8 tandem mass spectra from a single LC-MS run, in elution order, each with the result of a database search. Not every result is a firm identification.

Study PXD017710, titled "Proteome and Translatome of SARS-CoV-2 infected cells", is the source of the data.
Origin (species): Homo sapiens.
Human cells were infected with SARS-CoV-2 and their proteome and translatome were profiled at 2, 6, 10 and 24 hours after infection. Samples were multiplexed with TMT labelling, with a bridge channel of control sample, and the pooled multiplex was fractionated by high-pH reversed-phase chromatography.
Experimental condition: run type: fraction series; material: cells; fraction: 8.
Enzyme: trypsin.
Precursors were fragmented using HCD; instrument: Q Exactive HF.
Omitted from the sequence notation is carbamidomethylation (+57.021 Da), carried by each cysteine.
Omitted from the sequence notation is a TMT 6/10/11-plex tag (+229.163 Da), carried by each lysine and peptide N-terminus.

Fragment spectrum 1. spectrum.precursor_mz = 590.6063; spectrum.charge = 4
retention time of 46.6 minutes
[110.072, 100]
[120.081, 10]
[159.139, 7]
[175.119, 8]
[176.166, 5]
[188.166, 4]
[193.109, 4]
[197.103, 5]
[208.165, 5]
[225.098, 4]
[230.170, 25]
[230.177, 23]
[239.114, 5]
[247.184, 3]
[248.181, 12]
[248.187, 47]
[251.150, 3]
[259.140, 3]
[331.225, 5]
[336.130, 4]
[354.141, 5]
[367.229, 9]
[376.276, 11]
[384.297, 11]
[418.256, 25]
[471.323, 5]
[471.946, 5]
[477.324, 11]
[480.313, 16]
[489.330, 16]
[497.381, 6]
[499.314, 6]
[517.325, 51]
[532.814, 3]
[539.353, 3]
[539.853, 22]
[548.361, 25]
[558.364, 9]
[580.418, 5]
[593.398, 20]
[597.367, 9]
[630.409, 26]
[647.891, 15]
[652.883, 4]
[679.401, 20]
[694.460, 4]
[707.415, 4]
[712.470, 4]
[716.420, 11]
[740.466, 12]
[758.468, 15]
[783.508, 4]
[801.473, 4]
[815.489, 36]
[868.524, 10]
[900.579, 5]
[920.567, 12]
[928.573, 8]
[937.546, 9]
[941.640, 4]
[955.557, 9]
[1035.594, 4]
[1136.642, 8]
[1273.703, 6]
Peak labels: y1 at 376.276; y2 at 477.324; b3 at 593.398; b4 at 740.466; b5 at 868.524; a4 at 712.470; immonium H at 110.072; immonium F at 120.081; tag ion at 230.170
Best hit: LLHFQN[Deamidated]AVEIEKTK at M+1 (prob. 30%)

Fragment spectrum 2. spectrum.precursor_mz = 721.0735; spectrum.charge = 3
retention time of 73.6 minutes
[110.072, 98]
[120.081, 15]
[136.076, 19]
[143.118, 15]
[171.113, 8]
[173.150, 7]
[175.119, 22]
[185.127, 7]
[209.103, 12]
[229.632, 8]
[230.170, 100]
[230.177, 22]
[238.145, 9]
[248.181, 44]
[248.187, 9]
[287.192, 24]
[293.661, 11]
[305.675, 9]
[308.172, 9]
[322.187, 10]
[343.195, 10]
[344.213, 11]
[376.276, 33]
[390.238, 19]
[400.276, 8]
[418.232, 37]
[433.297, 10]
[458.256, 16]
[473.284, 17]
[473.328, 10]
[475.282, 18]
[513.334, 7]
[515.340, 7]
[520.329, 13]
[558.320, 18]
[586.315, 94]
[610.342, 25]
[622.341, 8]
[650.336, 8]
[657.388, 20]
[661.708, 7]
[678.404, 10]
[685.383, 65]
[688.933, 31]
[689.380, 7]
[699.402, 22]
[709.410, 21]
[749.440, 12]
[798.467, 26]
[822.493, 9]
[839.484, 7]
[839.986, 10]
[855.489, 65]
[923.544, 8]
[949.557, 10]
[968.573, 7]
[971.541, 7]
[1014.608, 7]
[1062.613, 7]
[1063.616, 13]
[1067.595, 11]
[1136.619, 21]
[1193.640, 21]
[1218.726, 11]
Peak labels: y1 at 175.119; y4 at 473.284; y5 at 610.342; y5++ at 305.675; y6 at 709.410; y7 at 822.493; y8 at 923.544; y10 at 1067.595; y11 at 1136.619; y12 at 1193.640; b1 at 344.213; b2 at 458.256; b3 at 586.315; b4 at 685.383; b5 at 798.467; b6 at 855.489; b7 at 968.573; a3 at 558.320; a4 at 657.388; internal LG-CO at 143.118; internal LG at 171.113; internal HA at 209.103; internal VHA at 308.172; immonium H at 110.072; tag ion at 230.170
Best hit: NNQVLGIGS[Dehydrated]GSTIVHAVQR (prob. 85%)
Modified residues: dehydration on S9
Chemical formula: C90[13C]4H158N29[15N]O28
Precursor mass error: +0.9 ppm
Explained intensity: 58%
Protein: Ribose-5-phosphate isomerase (RPIA, P49247)
Stretches of unproven order: G10-S11, A16-Q18

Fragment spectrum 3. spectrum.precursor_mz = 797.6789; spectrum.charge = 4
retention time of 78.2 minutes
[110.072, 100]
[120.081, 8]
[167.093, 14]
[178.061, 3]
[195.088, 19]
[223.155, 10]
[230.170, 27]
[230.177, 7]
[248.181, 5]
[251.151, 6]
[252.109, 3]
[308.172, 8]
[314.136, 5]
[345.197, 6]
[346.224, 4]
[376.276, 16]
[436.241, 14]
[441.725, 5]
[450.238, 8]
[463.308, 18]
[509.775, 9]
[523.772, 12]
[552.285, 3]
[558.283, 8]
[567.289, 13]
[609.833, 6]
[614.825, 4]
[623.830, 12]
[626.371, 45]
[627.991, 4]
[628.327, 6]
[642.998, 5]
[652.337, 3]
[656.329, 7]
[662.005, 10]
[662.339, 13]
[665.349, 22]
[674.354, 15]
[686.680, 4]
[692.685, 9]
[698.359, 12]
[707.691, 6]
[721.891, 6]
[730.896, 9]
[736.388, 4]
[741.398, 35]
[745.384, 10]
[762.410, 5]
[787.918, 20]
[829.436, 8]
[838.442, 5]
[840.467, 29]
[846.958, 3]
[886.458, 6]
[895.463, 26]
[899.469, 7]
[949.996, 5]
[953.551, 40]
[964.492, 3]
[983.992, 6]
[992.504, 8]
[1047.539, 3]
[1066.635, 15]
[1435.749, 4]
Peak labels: y1 at 376.276; y2 at 463.308; y3 at 626.371; y4 at 741.398; y5 at 840.467; y6 at 953.551; y7 at 1066.635; b1 at 345.197; b2++ at 251.151; b4 at 762.410; b5 at 899.469; b5++ at 450.238; b6++ at 523.772; b7++ at 567.289; b8++ at 623.830; b9++ at 674.354; b10++ at 730.896; b11++ at 787.918; b12++ at 838.442; b13++ at 895.463; b14+++ at 642.998; b15++ at 992.504; b15+++ at 662.005; b16+++ at 707.691; b17+++ at 745.384; y2-H2O++ at 223.155; b5-NH3++ at 441.725; b7-H2O++ at 558.283; b8-H2O++ at 614.825; b9-H2O++ at 665.349; b10-H2O++ at 721.891; b12-H2O++ at 829.436; b13-H2O++ at 886.458; b15-NH3++ at 983.992; internal HG-CO at 167.093; internal HG at 195.088; internal NH at 252.109; internal GHI at 308.172; immonium H at 110.072; immonium F at 120.081; tag ion at 230.170; b15+++ 13C at 662.339
Best hit: DRFNHFSLTLNTNHGHILVDYSK at M+1 (prob. 99%)
Modified residues: only the fixed ones
Chemical formula: C138[13C]8H222N38[15N]2O40
Explained intensity: 84%
Protein: Glucose-6-phosphate isomerase (GPI, P06744)
Stretches of unproven order: F3-N4

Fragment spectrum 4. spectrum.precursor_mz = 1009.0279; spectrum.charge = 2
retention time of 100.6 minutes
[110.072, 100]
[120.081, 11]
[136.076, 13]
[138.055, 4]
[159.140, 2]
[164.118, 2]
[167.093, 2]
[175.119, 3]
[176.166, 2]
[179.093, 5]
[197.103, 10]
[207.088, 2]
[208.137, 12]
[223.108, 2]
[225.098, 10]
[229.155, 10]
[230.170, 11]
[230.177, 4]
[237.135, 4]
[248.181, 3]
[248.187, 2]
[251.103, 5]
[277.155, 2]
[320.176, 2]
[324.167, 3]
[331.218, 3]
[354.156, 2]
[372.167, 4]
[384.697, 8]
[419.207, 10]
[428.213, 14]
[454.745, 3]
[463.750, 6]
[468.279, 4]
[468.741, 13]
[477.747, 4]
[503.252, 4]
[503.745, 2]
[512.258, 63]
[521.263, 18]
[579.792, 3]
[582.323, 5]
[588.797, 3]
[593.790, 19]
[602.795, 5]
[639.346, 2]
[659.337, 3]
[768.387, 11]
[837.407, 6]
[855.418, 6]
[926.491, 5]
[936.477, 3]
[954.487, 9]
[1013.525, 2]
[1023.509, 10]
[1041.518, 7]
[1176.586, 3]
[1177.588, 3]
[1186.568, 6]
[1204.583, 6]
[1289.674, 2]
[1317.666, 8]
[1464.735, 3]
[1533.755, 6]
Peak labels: y2 at 229.155; b1 at 331.218; b2 at 468.279; b3 at 582.323; b4 at 639.346; b5 at 768.387; b6 at 855.418; b7 at 954.487; b8 at 1041.518; b8++ at 521.263; b9 at 1204.583; b9++ at 602.795; b10 at 1317.666; b10++ at 659.337; b11 at 1464.735; b6-H2O at 837.407; b7-H2O at 936.477; b8-H2O at 1023.509; b8-H2O++ at 512.258; b9-H2O at 1186.568; b9-H2O++ at 593.790; b12-H2O at 1533.755; a7 at 926.491; a8 at 1013.525; a9 at 1176.586; a10 at 1289.674; internal SH-CO at 197.103; internal SH-H2O at 207.088; internal SY-CO at 223.108; internal SH at 225.098; internal HV at 237.135; internal SY at 251.103; internal YL at 277.155; internal SHV at 324.167; internal FSH-H2O at 354.156; internal FSH at 372.167; immonium H at 110.072; immonium F at 120.081; immonium Y at 136.076; tag ion at 230.170; a9 13C at 1177.588
Best hit: THNGESVSYLFSHVPL at M+1 (prob. 99%)
Modified residues: only the fixed ones
Chemical formula: C89[13C]4H139N22[15N]O27
Explained intensity: 78%
Stretches of unproven order: S12-V14, P15-L16

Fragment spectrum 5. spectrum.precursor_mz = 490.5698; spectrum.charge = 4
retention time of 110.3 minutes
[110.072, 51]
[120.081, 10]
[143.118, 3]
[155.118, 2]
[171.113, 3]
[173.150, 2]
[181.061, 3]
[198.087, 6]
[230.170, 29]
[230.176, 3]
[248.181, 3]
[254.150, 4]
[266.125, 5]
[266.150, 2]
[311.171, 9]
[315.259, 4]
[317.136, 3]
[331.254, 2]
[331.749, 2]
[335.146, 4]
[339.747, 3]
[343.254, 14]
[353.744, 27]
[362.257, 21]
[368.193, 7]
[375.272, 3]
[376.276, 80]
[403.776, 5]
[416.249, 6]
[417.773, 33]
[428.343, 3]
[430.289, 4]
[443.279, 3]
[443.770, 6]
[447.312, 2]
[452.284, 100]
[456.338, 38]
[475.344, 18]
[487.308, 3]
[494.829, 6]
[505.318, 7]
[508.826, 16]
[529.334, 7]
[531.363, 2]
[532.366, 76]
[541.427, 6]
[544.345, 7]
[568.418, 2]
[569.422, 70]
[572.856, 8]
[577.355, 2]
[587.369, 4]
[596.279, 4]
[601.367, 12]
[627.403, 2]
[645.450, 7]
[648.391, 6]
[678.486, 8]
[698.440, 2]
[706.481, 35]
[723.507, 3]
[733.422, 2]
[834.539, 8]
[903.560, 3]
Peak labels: y1 at 376.276; y2 at 475.344; y3 at 532.366; y4 at 645.450; b1 at 343.254; b2 at 456.338; b3 at 569.422; b4 at 706.481; b4++ at 353.744; b5 at 834.539; b5++ at 417.773; b6 at 903.560; b6++ at 452.284; b7++ at 508.826; b8++ at 544.345; b9++ at 572.856; b10++ at 601.367; b6-H2O++ at 443.279; b6-NH3++ at 443.770; a1 at 315.259; a2 at 428.343; a3 at 541.427; a4 at 678.486; internal GI-CO at 143.118; internal GI at 171.113; internal QS[Dehydrated] at 198.087; internal S[Dehydrated]LA at 254.150; internal HQ at 266.125; internal QS[Dehydrated]L at 311.171; internal HQS[Dehydrated]-H2O at 317.136; internal HQS[Dehydrated] at 335.146; immonium H at 110.072; tag ion at 230.170
Best hit: LLIHQS[Dehydrated]LAGGIIGVK (prob. 90%)
Modified residues: dehydration on S6
Chemical formula: C86[13C]8H161N21[15N]2O21
Precursor mass error: +2.8 ppm
Explained intensity: 84%
Protein: Heterogeneous nuclear ribonucleoprotein K (HNRNPK, P61978)
Stretches of unproven order: none

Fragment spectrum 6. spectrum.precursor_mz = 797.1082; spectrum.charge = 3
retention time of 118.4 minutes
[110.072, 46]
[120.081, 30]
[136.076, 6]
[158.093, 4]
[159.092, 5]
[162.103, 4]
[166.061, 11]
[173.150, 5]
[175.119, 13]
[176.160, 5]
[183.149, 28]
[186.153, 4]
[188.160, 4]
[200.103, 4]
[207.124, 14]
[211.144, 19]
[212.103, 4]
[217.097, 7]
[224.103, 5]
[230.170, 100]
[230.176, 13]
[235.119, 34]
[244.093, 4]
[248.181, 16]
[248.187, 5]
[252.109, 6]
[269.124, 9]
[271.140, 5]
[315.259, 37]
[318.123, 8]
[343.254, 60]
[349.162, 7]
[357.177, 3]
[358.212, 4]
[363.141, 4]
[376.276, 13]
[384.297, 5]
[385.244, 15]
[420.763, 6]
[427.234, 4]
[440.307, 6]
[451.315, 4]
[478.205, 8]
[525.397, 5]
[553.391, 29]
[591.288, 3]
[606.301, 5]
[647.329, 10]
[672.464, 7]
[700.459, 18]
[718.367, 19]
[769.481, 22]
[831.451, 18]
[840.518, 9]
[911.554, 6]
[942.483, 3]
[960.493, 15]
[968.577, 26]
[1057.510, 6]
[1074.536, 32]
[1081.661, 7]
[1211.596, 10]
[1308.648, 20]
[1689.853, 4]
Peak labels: y1 at 175.119; y5 at 647.329; y6 at 718.367; y7 at 831.451; y8 at 960.493; y9 at 1074.536; y10 at 1211.596; y10++ at 606.301; y11 at 1308.648; y16 at 1689.853; b1 at 343.254; b2 at 440.307; b3 at 553.391; b4 at 700.459; b5 at 769.481; b6 at 840.518; b7 at 911.554; b8 at 968.577; b9 at 1081.661; y1-NH3 at 158.093; y2-NH3 at 318.123; y8-H2O at 942.483; y9-NH3 at 1057.510; a1 at 315.259; a3 at 525.397; a4 at 672.464; internal PI-CO at 183.149; internal AQ at 200.103; internal PH-CO at 207.124; internal PI at 211.144; internal S[Dehydrated]AA at 212.103; internal FS[Dehydrated] at 217.097; internal PH at 235.119; internal NE at 244.093; internal HN at 252.109; internal S[Dehydrated]AAG at 269.124; internal AAQ at 271.140; internal PHN at 349.162; internal NEI at 357.177; internal PIF at 358.212; internal PIFS[Dehydrated] at 427.234; internal PHNE at 478.205; internal PHNEI at 591.288; immonium H at 110.072; immonium F at 120.081; tag ion at 230.170
Best hit: IPIFS[Dehydrated]AAGLPHNEIAAQICR (prob. 90%)
Modified residues: dehydration on S5
Chemical formula: C105[13C]4H174N29[15N]O28S
Precursor mass error: +3.7 ppm
Explained intensity: 85%
Stretches of unproven order: A16-C19

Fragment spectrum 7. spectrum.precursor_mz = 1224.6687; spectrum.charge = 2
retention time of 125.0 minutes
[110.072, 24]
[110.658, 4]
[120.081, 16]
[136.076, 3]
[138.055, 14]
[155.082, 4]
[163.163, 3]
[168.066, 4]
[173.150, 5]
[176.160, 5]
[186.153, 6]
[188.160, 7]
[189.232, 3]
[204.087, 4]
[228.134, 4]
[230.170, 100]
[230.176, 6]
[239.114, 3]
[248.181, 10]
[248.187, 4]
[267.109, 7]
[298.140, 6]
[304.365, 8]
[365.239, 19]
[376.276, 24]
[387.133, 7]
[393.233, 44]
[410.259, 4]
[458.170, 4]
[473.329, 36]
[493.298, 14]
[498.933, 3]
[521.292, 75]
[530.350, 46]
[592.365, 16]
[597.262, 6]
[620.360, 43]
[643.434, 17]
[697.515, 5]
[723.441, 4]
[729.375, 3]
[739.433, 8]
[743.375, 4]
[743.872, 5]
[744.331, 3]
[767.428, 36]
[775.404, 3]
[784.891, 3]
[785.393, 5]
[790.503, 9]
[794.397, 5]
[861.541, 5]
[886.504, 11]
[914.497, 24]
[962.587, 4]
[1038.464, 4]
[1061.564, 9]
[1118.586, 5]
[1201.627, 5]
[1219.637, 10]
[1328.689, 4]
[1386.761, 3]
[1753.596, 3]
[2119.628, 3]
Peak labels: y1 at 376.276; y2 at 473.329; y3 at 530.350; y4 at 643.434; y5 at 790.503; y6 at 861.541; y7 at 962.587; y11 at 1386.761; b1 at 393.233; b2 at 521.292; b3 at 620.360; b4 at 767.428; b5 at 914.497; b6 at 1061.564; b7 at 1118.586; b8 at 1219.637; b10++ at 743.375; b8-H2O at 1201.627; b11-H2O++ at 784.891; a1 at 365.239; a2 at 493.298; a3 at 592.365; a4 at 739.433; a5 at 886.504; internal GP at 155.082; internal QV at 228.134; internal TH at 239.114; internal HE at 267.109; immonium H at 110.072; immonium F at 120.081; immonium Y at 136.076; tag ion at 230.170; b10++ 13C at 743.872; b11-H2O++ 13C at 785.393
Best hit: YQVFFFGTHETAFLGPK at M+1 (prob. 99%)
Modified residues: only the fixed ones
Chemical formula: C114[13C]8H173N23[15N]2O28
Explained intensity: 81%
Protein: Hepatoma-derived growth factor (HDGF, P51858)
Stretches of unproven order: H9-E10

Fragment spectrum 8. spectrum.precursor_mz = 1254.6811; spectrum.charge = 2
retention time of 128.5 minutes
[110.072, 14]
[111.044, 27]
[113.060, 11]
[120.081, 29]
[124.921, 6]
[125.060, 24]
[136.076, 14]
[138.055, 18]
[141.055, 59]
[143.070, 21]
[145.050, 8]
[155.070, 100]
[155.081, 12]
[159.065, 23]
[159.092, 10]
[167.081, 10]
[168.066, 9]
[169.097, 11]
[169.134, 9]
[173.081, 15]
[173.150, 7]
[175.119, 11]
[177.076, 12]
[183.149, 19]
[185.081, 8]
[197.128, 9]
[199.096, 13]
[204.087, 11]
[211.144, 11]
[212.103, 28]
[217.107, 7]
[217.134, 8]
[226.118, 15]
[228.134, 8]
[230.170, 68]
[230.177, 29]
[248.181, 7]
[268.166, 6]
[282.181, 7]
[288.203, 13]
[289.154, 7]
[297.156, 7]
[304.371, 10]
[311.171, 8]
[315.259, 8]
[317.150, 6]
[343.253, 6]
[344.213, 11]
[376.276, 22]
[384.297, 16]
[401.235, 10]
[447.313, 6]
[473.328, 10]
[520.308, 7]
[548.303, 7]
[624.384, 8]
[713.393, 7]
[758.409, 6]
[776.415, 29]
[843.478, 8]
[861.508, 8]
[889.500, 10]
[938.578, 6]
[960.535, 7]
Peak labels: y1 at 175.119; y6 at 624.384; b1 at 344.213; b2 at 401.235; b3 at 548.303; b5 at 776.415; b6 at 889.500; b7 at 960.535; b5-H2O at 758.409; a3 at 520.308; a6 at 861.508; immonium F at 120.081; tag ion at 230.170
Best hit: NGFLN[Deamidated]LALPFFGFSEPLAAPR (prob. 80%)